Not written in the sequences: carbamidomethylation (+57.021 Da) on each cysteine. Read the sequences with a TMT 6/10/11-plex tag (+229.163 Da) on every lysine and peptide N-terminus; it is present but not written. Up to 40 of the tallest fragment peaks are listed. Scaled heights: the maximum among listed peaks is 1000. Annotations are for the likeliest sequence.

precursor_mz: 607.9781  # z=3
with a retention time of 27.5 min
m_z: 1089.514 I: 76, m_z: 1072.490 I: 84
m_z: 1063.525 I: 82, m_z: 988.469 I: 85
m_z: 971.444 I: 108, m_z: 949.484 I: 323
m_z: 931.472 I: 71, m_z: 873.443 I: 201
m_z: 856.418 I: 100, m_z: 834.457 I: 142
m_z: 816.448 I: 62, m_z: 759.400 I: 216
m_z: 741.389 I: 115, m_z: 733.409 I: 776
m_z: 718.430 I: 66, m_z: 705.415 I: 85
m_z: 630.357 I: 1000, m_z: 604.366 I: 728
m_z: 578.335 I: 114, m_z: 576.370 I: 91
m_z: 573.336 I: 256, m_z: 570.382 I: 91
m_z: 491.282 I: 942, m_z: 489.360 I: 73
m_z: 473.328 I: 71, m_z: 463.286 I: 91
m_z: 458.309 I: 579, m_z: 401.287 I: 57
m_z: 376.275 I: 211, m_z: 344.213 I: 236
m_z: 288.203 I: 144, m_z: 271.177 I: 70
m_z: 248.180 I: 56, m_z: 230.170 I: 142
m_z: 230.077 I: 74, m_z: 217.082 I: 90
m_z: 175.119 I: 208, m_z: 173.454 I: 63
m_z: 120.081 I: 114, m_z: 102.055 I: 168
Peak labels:
y1 +R 175.119
y2 +L 288.203
y3 +I 401.287
y4 +G 458.309
y5 +N[+0.9840] 573.336
y6 +G 630.357
y7 +E 759.400
y8 +N 873.443
y9 +D 988.469
y10 +T 1089.514
b1 +N 344.213
b2 +F 491.282
b3 +L 604.366
b4 +E 733.409
b5 +T 834.457
b6 +D 949.484
b7 +N 1063.525
y2-NH3 271.177
y7-H2O 741.389
y8-NH3 856.418
y9-NH3 971.444
y10-NH3 1072.490
b5-H2O 816.448
b6-H2O 931.472
a2 463.286
a3 576.370
a4 705.415
int. TD 217.082
int. DN 230.077
Imm-E 102.055
Imm-F 120.081
cleaved tag 230.170
Putative peptide: NFLETDNEGN[+0.9840]GILR, almost certain
Formula: C75[13C]4H125N20[15N]O28; Calculated monoisotopic mass: 1820.9107 Da; Intensity explained: 91%; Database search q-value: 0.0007; Protein: EF-hand calcium-binding domain-containing protein 6 (EFCAB6, Q5THR3); Species: Homo sapiens

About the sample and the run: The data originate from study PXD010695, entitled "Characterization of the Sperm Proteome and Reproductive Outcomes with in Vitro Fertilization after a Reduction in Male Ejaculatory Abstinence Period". Sample species: Homo sapiens. Recorded for this sample: material: sperm from semen; clinical group: normal. The digestion used trypsin. For these measurements the instrument was Orbitrap Fusion and fragmentation was done by HCD.